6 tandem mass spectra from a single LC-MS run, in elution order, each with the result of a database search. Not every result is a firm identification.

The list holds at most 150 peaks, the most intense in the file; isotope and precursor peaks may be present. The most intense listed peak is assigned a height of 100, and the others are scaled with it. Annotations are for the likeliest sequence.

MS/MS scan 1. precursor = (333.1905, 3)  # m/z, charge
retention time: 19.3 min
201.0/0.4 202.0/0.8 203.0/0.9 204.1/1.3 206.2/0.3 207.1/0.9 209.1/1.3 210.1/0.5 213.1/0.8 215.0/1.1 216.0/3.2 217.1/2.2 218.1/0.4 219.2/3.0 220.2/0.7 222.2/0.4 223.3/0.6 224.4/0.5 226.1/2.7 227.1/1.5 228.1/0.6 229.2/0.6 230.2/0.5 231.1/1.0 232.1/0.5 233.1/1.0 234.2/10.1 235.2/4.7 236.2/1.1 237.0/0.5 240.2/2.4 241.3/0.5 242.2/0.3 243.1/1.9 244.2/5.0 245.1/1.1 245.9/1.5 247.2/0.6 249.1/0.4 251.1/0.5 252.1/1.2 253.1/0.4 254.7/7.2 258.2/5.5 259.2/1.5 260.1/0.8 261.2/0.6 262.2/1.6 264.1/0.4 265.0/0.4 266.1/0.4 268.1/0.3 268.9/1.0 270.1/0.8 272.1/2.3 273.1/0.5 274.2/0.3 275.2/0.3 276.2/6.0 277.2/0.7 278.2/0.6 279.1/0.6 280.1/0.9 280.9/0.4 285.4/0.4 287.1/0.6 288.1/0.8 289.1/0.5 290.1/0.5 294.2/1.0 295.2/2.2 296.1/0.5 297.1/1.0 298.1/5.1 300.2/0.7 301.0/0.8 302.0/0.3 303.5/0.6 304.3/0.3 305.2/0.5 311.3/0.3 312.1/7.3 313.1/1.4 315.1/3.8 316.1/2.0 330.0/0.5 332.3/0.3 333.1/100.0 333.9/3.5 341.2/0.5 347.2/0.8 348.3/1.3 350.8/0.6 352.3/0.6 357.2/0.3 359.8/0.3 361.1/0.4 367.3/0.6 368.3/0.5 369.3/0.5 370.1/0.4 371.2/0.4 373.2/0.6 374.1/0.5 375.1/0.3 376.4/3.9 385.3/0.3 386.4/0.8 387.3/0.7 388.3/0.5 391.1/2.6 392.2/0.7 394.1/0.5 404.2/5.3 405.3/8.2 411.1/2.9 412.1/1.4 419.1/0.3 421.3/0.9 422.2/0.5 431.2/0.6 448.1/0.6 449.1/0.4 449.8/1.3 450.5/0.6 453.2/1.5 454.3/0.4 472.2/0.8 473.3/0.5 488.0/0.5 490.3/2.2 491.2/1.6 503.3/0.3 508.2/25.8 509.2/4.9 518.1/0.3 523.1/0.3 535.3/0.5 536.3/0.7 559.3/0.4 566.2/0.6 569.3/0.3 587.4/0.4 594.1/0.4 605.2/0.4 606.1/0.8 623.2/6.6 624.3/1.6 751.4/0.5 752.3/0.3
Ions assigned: 312.1 y2 | 411.1 y3 | 508.2 y4 | 254.7 y4++ | 623.2 y5 | 751.4 y6 | 376.4 y6++ | 490.3 b4 | 347.2 a3 | 509.2 y4 M+1 | 624.3 y5 M+1 | 752.3 y6 M+1
Best hit: VFKDPVHR, 99%
Modified residues: none
Matched intensity: 20%
Bonds covered: 5 of 7

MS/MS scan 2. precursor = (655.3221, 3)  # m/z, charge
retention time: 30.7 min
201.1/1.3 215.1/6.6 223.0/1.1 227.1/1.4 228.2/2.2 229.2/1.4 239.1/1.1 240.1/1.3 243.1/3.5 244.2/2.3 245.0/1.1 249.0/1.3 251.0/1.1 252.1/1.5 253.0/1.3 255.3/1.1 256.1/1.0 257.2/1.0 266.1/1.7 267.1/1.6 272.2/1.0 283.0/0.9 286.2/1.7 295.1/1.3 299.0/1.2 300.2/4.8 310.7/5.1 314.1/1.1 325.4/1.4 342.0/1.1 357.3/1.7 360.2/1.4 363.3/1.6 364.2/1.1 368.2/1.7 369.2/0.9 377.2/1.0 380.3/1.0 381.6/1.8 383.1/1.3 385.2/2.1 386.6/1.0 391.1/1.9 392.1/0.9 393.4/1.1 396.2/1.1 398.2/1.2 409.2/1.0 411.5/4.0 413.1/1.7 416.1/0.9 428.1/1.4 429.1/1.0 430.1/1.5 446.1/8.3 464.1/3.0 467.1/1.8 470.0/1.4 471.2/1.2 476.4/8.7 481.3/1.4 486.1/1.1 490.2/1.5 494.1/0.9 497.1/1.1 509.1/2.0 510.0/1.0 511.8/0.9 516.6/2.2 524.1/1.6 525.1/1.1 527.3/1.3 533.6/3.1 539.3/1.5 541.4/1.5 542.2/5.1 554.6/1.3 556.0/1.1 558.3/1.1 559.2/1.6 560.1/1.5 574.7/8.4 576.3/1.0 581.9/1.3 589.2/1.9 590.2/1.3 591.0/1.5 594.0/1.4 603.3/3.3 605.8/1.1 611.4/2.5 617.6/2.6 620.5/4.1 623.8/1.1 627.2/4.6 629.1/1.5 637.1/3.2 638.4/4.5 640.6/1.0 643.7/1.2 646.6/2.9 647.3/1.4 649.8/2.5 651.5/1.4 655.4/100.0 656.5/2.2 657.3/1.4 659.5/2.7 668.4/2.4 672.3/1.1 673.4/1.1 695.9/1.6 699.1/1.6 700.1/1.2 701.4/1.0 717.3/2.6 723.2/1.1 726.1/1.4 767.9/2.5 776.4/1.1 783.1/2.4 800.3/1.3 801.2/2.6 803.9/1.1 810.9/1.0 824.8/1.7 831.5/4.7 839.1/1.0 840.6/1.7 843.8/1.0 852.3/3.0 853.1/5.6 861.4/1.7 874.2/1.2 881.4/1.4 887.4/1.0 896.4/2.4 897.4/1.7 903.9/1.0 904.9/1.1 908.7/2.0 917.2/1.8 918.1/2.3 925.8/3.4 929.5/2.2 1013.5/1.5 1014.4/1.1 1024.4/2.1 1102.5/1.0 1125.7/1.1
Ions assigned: 363.3 y3 | 464.1 y4 | 620.5 y5 | 310.7 y5++ | 476.4 y8++ | 533.6 y9++ | 668.4 y11++ | 446.1 y11+++ | 726.1 y12++ | 776.4 y13++ | 861.4 y15++ | 574.7 y15+++ | 925.8 y16++ | 617.6 y16+++ | 243.1 b2 | 300.2 b3 | 413.1 b4 | 1013.5 b9 | 215.1 a2 | 272.2 a3 | 1014.4 b9 M+1
Best hit: IEGITDLRDESDRTGMR, 99%
Modified residues: none
Matched intensity: 20%
Bonds covered: 11 of 16

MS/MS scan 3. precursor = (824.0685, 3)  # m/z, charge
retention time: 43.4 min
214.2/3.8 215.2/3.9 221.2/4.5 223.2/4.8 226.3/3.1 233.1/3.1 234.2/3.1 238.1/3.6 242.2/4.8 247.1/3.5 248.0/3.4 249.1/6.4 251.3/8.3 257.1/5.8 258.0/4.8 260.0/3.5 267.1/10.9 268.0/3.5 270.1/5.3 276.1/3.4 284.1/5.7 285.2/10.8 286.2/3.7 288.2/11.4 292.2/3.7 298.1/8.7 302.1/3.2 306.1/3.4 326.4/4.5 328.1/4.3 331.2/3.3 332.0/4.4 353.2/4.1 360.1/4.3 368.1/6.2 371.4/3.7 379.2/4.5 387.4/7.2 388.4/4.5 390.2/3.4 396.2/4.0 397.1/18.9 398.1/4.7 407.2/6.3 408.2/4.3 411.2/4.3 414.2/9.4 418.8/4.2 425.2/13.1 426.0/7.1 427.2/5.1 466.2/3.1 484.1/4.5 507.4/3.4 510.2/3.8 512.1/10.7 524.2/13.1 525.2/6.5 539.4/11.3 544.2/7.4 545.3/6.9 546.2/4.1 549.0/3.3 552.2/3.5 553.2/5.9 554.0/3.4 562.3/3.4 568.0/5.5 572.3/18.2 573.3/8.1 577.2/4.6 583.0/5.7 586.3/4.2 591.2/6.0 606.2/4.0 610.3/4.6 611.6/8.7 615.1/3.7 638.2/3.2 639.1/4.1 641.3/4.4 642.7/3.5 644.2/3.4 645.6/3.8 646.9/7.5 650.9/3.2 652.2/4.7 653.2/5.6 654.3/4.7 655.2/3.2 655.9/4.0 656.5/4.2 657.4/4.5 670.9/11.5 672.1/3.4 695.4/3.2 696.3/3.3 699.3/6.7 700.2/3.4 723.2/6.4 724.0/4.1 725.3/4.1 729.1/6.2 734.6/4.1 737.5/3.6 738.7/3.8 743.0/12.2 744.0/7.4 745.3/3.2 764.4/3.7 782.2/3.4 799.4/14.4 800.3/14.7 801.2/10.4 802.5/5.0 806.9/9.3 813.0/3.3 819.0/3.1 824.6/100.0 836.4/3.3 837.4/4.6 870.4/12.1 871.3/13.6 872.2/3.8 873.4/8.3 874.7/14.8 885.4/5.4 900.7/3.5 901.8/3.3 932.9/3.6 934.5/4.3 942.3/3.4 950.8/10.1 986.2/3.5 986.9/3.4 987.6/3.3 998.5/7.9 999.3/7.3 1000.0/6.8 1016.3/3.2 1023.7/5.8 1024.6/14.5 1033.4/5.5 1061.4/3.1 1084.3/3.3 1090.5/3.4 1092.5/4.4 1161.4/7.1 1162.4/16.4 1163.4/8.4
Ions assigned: 288.2 y2 | 387.4 y3 | 524.2 y4 | 652.2 y5 | 870.4 y7 | 998.5 y8 | 1161.4 y9 | 743.0 y12++ | 1023.7 y17++ | 425.2 b4 | 572.3 b5 | 873.4 b8 | 562.3 b10++ | 591.2 b11++ | 836.4 b15++ | 260.0 a3 | 799.4 y6 or y13++ | 573.3 b5 M+1
Best hit: GTEHFVSDLHGEYQAFQHVLR, 99%
Modified residues: none
Matched intensity: 17%
Bonds covered: 14 of 20

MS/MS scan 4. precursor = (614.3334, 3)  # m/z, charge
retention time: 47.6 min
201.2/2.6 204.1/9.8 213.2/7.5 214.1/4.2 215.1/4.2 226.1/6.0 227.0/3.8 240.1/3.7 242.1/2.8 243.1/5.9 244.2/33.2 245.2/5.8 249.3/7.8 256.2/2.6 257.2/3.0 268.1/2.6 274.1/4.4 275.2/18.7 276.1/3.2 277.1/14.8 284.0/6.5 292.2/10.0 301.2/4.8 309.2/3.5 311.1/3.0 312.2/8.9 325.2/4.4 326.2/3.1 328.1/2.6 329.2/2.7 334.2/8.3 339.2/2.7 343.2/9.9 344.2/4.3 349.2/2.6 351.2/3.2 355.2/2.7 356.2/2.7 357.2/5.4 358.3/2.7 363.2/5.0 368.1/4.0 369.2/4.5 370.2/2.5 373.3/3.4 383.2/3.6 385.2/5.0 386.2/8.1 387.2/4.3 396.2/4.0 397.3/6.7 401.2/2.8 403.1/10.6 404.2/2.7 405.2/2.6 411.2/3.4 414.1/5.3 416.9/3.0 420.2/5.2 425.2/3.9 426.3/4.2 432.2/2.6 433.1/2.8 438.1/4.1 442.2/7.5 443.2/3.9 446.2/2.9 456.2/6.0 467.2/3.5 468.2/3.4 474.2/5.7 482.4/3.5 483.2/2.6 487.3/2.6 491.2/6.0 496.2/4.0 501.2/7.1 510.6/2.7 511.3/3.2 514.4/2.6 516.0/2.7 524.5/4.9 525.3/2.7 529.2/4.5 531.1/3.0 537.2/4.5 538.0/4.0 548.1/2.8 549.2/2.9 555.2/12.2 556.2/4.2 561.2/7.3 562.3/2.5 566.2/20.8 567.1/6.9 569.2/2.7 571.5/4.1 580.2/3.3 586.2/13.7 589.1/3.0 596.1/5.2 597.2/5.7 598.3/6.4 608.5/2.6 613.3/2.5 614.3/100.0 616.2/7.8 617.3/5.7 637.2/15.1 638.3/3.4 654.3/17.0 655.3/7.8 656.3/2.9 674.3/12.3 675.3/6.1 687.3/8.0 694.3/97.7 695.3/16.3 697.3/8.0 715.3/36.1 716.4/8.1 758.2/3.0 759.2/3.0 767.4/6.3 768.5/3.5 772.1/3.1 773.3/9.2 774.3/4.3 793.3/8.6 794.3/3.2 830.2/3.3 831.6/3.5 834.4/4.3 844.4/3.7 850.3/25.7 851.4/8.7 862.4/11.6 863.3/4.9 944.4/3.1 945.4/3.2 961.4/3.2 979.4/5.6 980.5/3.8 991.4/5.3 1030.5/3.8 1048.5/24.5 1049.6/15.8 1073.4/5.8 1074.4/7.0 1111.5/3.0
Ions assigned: 204.1 y2 | 275.2 y3 | 403.1 y4 | 566.2 y5 | 637.2 y6 | 694.3 y7 | 793.3 y8 | 850.3 y9 | 979.4 y10 | 242.1 b2 | 329.2 b3 | 442.2 b4 | 529.2 b5 | 715.3 b7 | 862.4 b8 | 991.4 b9 | 1048.5 b10 | 312.2 b3-NH3 | 697.3 b7-H2O | 687.3 a7 | 555.2 y11-NH3++ or y11-H2O++ | 404.2 y4 M+1 | 567.1 y5 M+1 | 695.3 y7 M+1 | 716.4 b7 M+1 | 794.3 y8 M+1 | 851.4 y9 M+1 | 863.3 b8 M+1 | 980.5 y10 M+1 | 1049.6 b10 M+1
Best hit: KISLSSVFEGVGAYQAGK, 99%
Modified residues: none
Matched intensity: 38%
Bonds covered: 14 of 17

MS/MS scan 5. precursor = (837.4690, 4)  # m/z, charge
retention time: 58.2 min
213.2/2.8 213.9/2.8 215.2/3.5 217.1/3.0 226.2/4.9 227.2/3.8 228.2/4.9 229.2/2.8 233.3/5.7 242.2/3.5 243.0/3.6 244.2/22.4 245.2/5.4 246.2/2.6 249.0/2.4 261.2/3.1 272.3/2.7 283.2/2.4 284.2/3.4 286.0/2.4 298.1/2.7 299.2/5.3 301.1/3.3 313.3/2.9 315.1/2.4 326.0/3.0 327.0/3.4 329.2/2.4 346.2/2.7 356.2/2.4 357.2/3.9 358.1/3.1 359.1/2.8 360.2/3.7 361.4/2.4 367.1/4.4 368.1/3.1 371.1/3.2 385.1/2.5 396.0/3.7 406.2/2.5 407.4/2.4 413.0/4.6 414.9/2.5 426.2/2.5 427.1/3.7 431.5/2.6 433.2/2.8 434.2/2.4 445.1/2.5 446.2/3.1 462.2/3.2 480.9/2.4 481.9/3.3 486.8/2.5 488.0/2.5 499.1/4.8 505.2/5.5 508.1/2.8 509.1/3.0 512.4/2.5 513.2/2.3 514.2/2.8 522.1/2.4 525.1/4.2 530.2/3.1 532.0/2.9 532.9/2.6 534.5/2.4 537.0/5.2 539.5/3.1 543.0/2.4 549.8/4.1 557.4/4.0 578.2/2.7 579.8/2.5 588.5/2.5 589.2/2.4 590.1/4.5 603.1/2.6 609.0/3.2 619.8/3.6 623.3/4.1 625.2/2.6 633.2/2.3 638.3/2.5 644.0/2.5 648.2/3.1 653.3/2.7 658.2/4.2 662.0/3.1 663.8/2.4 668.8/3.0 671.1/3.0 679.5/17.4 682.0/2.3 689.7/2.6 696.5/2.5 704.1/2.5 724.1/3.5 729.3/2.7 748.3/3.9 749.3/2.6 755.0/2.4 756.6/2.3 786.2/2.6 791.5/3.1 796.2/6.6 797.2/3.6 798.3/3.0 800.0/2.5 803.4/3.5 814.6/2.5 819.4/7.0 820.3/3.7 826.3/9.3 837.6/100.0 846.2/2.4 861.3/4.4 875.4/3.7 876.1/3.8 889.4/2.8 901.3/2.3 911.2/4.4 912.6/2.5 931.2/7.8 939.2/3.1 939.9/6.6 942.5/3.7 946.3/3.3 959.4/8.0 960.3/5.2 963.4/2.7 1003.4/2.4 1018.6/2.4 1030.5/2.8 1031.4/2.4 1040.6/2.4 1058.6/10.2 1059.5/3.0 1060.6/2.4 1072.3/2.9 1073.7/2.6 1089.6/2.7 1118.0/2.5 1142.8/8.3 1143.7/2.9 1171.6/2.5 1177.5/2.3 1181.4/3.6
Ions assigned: 244.2 y2 | 357.2 y3 | 633.2 y5 | 748.3 y6 | 861.3 y7 | 826.3 y15++ | 875.4 y16++ | 242.2 b2 | 426.2 b4 | 959.4 b9 | 1058.6 b10 | 1171.6 b11 | 1059.5 b10 M+1
Best hit: KLALQNAGYVINAIQVGGYKPSTVIDFEIPK, 99%
Modified residues: none
Matched intensity: 13%
Bonds covered: 12 of 30

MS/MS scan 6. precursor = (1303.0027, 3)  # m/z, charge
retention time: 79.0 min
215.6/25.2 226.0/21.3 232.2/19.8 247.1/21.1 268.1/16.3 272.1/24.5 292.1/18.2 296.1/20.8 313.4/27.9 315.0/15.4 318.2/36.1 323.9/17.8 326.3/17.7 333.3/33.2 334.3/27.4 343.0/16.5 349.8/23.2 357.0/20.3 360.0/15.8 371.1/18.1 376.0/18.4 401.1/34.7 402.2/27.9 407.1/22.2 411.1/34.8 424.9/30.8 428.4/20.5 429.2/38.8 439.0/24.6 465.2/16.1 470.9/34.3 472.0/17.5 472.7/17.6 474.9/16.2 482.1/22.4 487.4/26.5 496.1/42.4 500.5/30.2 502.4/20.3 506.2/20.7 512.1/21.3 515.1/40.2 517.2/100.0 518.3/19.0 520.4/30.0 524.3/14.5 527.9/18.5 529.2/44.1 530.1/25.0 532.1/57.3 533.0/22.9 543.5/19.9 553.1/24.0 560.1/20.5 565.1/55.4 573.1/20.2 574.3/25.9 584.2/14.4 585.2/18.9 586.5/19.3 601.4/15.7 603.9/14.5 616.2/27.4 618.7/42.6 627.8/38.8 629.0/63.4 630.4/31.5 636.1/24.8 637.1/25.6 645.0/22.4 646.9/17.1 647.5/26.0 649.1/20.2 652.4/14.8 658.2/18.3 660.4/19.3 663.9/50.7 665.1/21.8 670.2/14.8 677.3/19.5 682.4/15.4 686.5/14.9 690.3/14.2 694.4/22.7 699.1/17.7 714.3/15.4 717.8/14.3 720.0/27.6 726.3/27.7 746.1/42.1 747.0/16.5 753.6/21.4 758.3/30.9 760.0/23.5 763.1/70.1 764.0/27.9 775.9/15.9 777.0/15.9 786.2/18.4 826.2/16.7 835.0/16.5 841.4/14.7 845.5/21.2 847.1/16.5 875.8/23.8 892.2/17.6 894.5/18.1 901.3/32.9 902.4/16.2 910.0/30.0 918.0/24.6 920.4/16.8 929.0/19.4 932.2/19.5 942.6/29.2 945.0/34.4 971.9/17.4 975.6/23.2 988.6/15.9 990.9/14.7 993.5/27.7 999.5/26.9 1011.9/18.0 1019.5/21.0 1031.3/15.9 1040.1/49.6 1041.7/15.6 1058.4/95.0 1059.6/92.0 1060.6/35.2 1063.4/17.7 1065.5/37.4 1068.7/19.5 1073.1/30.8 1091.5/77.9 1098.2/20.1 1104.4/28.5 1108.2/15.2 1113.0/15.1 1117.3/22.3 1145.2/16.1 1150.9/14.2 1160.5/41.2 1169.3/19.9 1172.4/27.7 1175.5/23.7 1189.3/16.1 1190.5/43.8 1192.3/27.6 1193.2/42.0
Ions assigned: 517.2 y5 | 1160.5 y11 | 1190.5 y22++ | 565.1 b5 | 763.1 b7 | 892.2 b8 | 518.3 y5 M+1 | 764.0 b7 M+1
Best hit: FDSTNVVEPLLTVITSIGHDHMNILGNTIEEIAGEK, 60%

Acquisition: Species of origin: Bacillus subtilis subsp. subtilis NCIB 3610 = ATCC 6051 = DSM 10. Recorded for this sample: strain: NCIB 3610; material: pellicle biofilm cells; time: 32 h. Enzymatic digestion was performed using trypsin. Fragmentation by HCD. Fragment tolerance: 0.5 m/z.